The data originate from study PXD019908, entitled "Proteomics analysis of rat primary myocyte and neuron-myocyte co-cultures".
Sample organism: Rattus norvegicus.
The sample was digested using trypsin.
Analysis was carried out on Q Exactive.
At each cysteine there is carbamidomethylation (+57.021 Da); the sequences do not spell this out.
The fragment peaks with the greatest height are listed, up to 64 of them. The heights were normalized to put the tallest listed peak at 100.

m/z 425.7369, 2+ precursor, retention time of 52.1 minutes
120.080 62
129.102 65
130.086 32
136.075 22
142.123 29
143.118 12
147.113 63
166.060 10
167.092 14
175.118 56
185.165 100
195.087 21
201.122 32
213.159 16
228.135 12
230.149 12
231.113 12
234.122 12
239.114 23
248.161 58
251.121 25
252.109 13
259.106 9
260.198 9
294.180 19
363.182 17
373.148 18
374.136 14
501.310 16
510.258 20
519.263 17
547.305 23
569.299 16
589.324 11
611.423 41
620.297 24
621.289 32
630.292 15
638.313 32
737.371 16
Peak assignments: {"immonium F": 120.080, "y1-H2O": 129.102, "y1-NH3": 130.086, "y1": 147.113, "a2": 185.165, "b2": 213.159, "internal VQ": 228.135, "y2-H2O": 230.149, "y2": 248.161, "y3": 363.182, "y4": 510.258, "y5-H2O": 620.297, "y5-NH3": 621.289, "y5": 638.313, "y6": 737.371}
Potential peptides:
- LVQFDTK (confidence 99%)
Modifications: none
Theoretical neutral mass: 849.4596 Da
Explained intensity: 53%
Taxon: Rattus norvegicus
Order taken from the database: none